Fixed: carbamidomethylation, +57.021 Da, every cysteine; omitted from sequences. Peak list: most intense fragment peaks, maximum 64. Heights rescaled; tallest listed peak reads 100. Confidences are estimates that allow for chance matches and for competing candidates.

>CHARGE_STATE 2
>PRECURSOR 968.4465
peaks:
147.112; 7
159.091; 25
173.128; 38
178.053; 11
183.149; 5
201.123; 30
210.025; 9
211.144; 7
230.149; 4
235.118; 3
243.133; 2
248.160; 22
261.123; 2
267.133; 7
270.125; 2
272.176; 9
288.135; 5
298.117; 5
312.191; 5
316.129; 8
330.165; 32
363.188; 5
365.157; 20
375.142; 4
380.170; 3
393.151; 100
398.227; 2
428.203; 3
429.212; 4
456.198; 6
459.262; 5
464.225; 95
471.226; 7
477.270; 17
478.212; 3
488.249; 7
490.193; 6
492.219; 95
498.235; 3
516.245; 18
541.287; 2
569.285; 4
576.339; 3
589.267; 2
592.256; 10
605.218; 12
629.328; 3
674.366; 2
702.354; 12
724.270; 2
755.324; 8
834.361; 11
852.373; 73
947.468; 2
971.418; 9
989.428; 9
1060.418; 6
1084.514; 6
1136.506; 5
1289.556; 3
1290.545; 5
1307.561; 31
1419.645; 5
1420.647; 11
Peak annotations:
- 147.112: y1
- 159.091: Imm-W
- 173.128: a2
- 201.123: b2
- 230.149: y2-H2O
- 235.118: HP internal
- 243.133: LE internal
- 248.160: y2
- 261.123: PY internal
- 288.135: EW-CO internal
- 298.117: EW-H2O internal
- 316.129: EW internal
- 330.165: b3
- 363.188: y3
- 429.212: LEW internal
- 456.198: GNFH internal
- 478.212: y4
- 488.249: a4
- 490.193: PYND internal
- 498.235: b4-H2O
- 516.245: b4
- 592.256: y5
- 605.218: PYNDD internal
- 629.328: b5
- 755.324: y6
- 834.361: y7-H2O
- 852.373: y7
- 947.468: b8
- 971.418: y8-H2O
- 989.428: y8
- 1084.514: b9
- 1136.506: y9
- 1289.556: y11-H2O
- 1290.545: y11-NH3
- 1307.561: y11
- 1420.647: y12
Candidates, best first:
#1 SLEWIGNFHPYNDDTK - secure
Mods: none
Molecular formula: C88H122N22O28
Precursor error: -0.7 ppm
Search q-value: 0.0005
Stretches of unproven order: S1-L2, G6-N7

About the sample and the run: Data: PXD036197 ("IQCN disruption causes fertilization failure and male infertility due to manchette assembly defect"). This one is from Mus musculus. The study examines how loss of the IQ-motif protein IQCN causes sperm head defects and fertilization failure. Calmodulin was immunoprecipitated from testes of wild-type and Iqcn knockout mice (two per group) and co-precipitated proteins were quantified label-free by LC-MS to find calmodulin-binding proteins altered by IQCN loss. Sample details: strain: C57BL/6J; material: testis; time: 8 weeks of age; extract: calmodulin immunoprecipitation eluate. Proteins were proteolysed with trypsin. The measurements were made on Q Exactive HF. Multiply charged fragments may be listed at their singly charged m/z, since the data were charge-deconvoluted.